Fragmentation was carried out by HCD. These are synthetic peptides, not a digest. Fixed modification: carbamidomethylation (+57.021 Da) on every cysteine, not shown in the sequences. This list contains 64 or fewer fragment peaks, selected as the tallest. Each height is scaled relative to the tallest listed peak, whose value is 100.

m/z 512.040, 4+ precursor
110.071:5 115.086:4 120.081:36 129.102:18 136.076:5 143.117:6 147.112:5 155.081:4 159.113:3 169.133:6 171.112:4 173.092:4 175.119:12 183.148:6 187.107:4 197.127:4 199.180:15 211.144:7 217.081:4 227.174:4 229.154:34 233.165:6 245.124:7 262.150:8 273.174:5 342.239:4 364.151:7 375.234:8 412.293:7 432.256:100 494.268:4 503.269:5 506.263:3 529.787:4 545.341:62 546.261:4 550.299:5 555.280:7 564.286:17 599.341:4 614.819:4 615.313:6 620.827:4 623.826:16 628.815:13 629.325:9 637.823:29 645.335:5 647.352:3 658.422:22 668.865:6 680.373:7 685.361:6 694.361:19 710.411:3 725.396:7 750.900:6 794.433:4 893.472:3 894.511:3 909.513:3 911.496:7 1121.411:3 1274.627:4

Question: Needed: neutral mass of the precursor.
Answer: It is 2044.131 Da, since (m/z − 1.00728) × 4 gives that value.

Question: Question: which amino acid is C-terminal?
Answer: R, arginine.

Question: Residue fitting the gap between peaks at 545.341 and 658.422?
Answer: That is a gap of 113.081, so it matches leucine or isoleucine (L/I) (residue mass 113.084).

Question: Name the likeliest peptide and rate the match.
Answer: ERDKPVSVSEFLLLGLSR
ID confidence: 99%
Competing matches: none in contention

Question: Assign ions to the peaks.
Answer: 432.256 = y4; 545.341 = y5; 120.081 = imm. F; 637.823 = b11^2; 658.422 = y6; 694.361 = b12^2; 564.286 = b10^2; 199.180 = int(LL-CO); 628.815 = b11-H2O^2; 175.119 = y1; 375.234 = y3; 262.150 = y2; 725.396 = b6; 364.151 = int(SEF); 555.280 = b10-H2O^2; 911.496 = b8; 245.124 = y2-NH3; 750.900 = b13^2; 143.117 = int(LG-CO); 169.133 = int(PV-CO); 685.361 = b12-H2O^2; 273.174 = y5^2; 217.081 = int(SE); 171.112 = int(LG); 1274.627 = b11; 227.174 = int(LL); 197.127 = int(PV); 187.107 = int(VS); 893.472 = b8-H2O; 710.411 = y13^2; 159.113 = int(VS-CO)

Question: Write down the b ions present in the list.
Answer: b6, b8, b10, b11, b12 and b13.